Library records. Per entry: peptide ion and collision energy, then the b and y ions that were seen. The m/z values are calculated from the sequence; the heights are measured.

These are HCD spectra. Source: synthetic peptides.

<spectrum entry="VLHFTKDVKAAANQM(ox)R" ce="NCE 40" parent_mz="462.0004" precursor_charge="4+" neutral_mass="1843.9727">
<mass>1004.531 940.525 905.462 841.457 777.367 748.388 706.330 674.854 641.369 635.293 624.330 605.851 598.335 570.332 564.256 560.282 544.947 534.814 502.769 499.261 497.287 470.766 453.235 450.213 421.232 350.219 322.154 314.180 213.160 175.119</mass>
<rel>2 11 5 32 24 4 19 3 3 16 3 4 9 7 20 2 2 2 4 9 15 6 10 37 23 100 44 1 18 88</rel>
<ion>"y(9)+" "b(8)+" "y(8)+" "b(7)+" "y(7)+" "y(13)++" "y(6)+" "y(12)++" "b(12)++" "y(5)+" "y(11)++" "b(11)++" "b(5)+" "b(10)++" "y(4)+" "y(10)++" "y(14)+++" "b(9)++" "y(9)++" "y(13)+++" "b(4)+" "b(8)++" "y(8)++" "y(3)+" "b(7)++" "b(3)+" "y(2)+" "b(8)+++" "b(2)+" "y(1)+"</ion>
</spectrum>

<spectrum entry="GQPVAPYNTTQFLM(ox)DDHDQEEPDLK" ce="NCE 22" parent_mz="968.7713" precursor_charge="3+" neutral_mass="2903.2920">
<mass>1360.113 1311.587 1262.053 1226.534 1225.533 1178.008 1110.506 1096.476 988.931 858.420 613.270 601.319 555.757 472.277 453.246 382.208 283.140 260.197 186.087 147.113</mass>
<rel>28 5 33 79 3 7 2 3 3 3 3 7 3 18 81 31 15 19 100 4</rel>
<ion>"y(23)++" "y(22)++" "y(21)++" "y(20)++" "y(10)+" "y(19)++" "y(9)+" "y(18)++" "y(16)++" "y(7)+" "y(10)++" "y(5)+" "y(9)++" "y(4)+" "b(5)+" "b(4)+" "b(3)+" "y(2)+" "b(2)+" "y(1)+"</ion>
</spectrum>

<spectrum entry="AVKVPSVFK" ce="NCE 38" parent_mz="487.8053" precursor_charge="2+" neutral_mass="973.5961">
<mass>903.566 804.498 681.429 676.403 582.361 577.334 480.282 402.753 398.276 393.250 341.218 299.208 294.181 289.171 171.113 147.113</mass>
<rel>1 13 2 25 4 100 11 4 20 12 1 4 41 2 9 22</rel>
<ion>"y(8)+" "y(7)+" "b(7)+" "y(6)+" "b(6)+" "y(5)+" "y(4)+" "y(7)++" "b(4)+" "y(3)+" "b(7)++" "b(3)+" "y(2)+" "y(5)++" "b(2)+" "y(1)+"</ion>
</spectrum>

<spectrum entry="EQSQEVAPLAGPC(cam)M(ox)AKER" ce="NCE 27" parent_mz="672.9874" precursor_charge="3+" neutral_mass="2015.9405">
<mass>1415.713 1316.645 1245.608 1148.555 1053.521 1035.471 964.434 907.412 880.427 836.911 810.360 772.882 772.347 708.360 701.310 658.826 650.329 623.308 602.242 574.781 518.239 503.294 482.721 473.199 454.210 432.257 345.140 325.668 304.162 258.108 175.119</mass>
<rel>1 2 12 2 1 8 16 7 45 11 1 47 2 56 1 91 2 100 2 4 13 1 14 1 5 1 15 1 1 23 3</rel>
<ion>"y(13)+" "y(12)+" "y(11)+" "y(10)+" "b(10)+" "y(9)+" "y(8)+" "y(7)+" "y(16)++" "y(15)++" "y(6)+" "y(14)++" "b(7)+" "y(13)++" "b(6)+" "y(12)++" "y(5)+" "y(11)++" "b(5)+" "y(10)++" "y(9)++" "y(4)+" "y(8)++" "b(4)+" "y(7)++" "y(3)+" "b(3)+" "y(5)++" "y(2)+" "b(2)+" "y(1)+"</ion>
</spectrum>

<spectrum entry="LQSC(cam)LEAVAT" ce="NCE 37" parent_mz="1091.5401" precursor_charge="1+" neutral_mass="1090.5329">
<mass>802.376 731.339 489.213 329.182 242.150</mass>
<rel>29 32 38 18 100</rel>
<ion>"b(7)+" "b(6)+" "b(4)+" "b(3)+" "b(2)+"</ion>
</spectrum>

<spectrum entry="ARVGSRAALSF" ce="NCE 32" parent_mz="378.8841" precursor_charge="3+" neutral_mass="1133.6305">
<mass>882.527 769.443 698.406 485.283 441.767 385.225 384.235 366.202 349.706 314.188 253.118 228.146 166.086</mass>
<rel>2 8 4 27 39 71 2 1 19 28 20 10 100</rel>
<ion>"b(9)+" "b(8)+" "b(7)+" "b(10)++" "b(9)++" "b(8)++" "b(4)+" "y(3)+" "b(7)++" "b(6)++" "y(2)+" "b(2)+" "y(1)+"</ion>
</spectrum>

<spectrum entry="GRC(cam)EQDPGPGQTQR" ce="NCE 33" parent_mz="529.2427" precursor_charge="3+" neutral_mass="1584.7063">
<mass>900.363 840.432 746.289 743.379 686.358 631.262 589.305 532.284 503.203 499.211 450.685 420.720 404.225 373.648 372.193 343.683 316.134 175.119</mass>
<rel>33 31 96 49 82 15 37 10 14 7 22 69 14 12 7 100 6 9</rel>
<ion>"b(8)+" "y(8)+" "b(6)+" "y(7)+" "y(6)+" "b(5)+" "y(5)+" "y(4)+" "b(4)+" "b(9)++" "b(8)++" "y(8)++" "y(3)+" "b(6)++" "y(7)++" "y(6)++" "b(5)++" "y(1)+"</ion>
</spectrum>

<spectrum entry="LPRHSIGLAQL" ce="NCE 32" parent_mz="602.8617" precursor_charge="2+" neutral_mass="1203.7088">
<mass>1091.632 1073.621 994.579 945.563 874.526 761.442 704.420 591.336 546.320 537.314 504.304 473.285 444.282 437.767 381.224 367.245 352.714 331.198 296.172 260.160 211.144 132.102</mass>
<rel>5 9 3 96 57 41 28 12 16 58 10 78 2 100 56 9 3 9 2 23 2 9</rel>
<ion>"y(10)+" "b(10)+" "y(9)+" "b(9)+" "b(8)+" "b(7)+" "b(6)+" "b(5)+" "y(10)++" "b(10)++" "b(4)+" "b(9)++" "y(4)+" "b(8)++" "b(7)++" "b(3)+" "b(6)++" "y(3)+" "b(5)++" "y(2)+" "b(2)+" "y(1)+"</ion>
</spectrum>

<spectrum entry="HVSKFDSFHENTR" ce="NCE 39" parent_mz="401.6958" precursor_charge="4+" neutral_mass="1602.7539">
<mass>1005.438 890.411 803.379 684.321 656.311 576.757 519.252 503.223 445.709 402.193 390.210 357.682 328.659 324.167 300.169 276.167 237.135 175.119</mass>
<rel>9 8 14 4 58 9 100 15 12 17 45 5 71 13 7 14 87 49</rel>
<ion>"y(8)+" "y(7)+" "y(6)+" "y(11)++" "y(5)+" "y(9)++" "y(4)+" "y(8)++" "y(7)++" "y(6)++" "y(3)+" "b(6)++" "y(5)++" "b(3)+" "b(5)++" "y(2)+" "b(2)+" "y(1)+"</ion>
</spectrum>

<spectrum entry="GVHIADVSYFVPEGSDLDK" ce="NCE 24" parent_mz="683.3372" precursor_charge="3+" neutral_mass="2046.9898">
<mass>1188.605 1106.536 1089.536 959.468 942.468 860.400 779.405 763.347 692.373 635.304 634.304 594.806 593.304 577.283 545.272 490.251 480.238 471.738 430.703 407.240 294.156 147.113</mass>
<rel>12 3 17 4 13 100 4 5 5 2 8 3 1 1 13 1 6 6 75 1 1 4</rel>
<ion>"b(11)+" "y(10)+" "b(10)+" "y(9)+" "b(9)+" "y(8)+" "b(8)+" "y(7)+" "b(7)+" "y(11)++" "y(6)+" "b(11)++" "b(6)+" "y(5)+" "b(10)++" "y(4)+" "y(9)++" "b(9)++" "y(8)++" "b(4)+" "b(3)+" "y(1)+"</ion>
</spectrum>